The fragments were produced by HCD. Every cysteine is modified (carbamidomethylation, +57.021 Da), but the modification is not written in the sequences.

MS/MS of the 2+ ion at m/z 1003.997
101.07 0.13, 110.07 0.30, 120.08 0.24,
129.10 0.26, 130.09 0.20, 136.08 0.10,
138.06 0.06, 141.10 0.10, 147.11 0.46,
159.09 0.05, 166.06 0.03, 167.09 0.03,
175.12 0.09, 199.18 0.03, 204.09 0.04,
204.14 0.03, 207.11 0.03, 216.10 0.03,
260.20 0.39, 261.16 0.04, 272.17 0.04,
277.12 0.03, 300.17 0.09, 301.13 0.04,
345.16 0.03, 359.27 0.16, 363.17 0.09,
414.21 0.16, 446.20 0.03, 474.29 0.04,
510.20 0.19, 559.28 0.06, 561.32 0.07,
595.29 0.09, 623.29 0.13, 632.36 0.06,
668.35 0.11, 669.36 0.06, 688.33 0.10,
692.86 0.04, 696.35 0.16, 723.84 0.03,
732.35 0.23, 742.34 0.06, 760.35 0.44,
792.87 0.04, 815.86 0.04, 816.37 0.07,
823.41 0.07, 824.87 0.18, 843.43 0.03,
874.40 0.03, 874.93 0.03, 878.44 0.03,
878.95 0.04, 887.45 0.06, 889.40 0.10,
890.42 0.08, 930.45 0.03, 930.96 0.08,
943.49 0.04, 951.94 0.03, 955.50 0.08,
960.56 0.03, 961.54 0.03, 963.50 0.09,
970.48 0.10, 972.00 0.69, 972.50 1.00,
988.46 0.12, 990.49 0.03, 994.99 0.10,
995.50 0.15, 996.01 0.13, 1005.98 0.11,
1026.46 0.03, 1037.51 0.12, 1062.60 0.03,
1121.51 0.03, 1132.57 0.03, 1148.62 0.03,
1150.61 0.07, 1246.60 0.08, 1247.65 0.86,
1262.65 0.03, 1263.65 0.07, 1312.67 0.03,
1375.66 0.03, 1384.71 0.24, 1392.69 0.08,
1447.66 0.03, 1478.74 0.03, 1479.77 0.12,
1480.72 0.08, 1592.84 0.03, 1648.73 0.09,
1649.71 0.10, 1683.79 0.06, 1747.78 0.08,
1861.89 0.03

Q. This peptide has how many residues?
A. It has 17 residues.

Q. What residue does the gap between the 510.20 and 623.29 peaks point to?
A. With a residue mass of 113.08, leucine or isoleucine (L/I) matches the gap of 113.09.

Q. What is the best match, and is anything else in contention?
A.
#1 FSQM[Oxidation]LHPIFEEASDVIK - near certain

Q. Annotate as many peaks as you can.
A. 101.07 = immonium Q, 110.07 = immonium H, 120.08 = immonium F, 129.10 = y1-H2O, 130.09 = y1-NH3, 147.11 = y1, 207.11 = a2, 216.10 = int(SQ), 260.20 = y2, 277.12 = int(FE), 345.16 = b3-H2O, 359.27 = y3, 363.17 = b3, 446.20 = b4-CH4SO, 474.29 = y4, 510.20 = b4, 559.28 = b9++, 561.32 = y5, 595.29 = a5, 623.29 = b5, 632.36 = y6, 688.33 = b11++, 692.86 = y12++, 696.35 = b6-CH4SO, 723.84 = b12++, 732.35 = a6, 742.34 = b6-H2O, 760.35 = b6, 815.86 = b14-H2O++, 816.37 = b14-NH3++, 824.87 = b14++, 874.40 = b15++, 878.44 = y15-NH3++, 878.95 = y15-NH3++ isotope, 930.45 = y16++, 970.48 = b8, 972.00 = precursor-CH4SO++, 972.50 = precursor-CH4SO++ isotope, 994.99 = precursor-H2O++, 995.50 = precursor-NH3++, 1037.51 = y9, 1132.57 = y10-H2O, 1150.61 = y10, 1246.60 = b10, 1247.65 = y11, 1375.66 = b11, 1384.71 = y12, 1479.77 = y13-H2O, 1648.73 = b14, 1683.79 = b15-CH4SO, 1747.78 = b15

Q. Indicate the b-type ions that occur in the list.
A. b3, b4, b5, b6, b8, b9, b10, b11, b12, b14 and b15.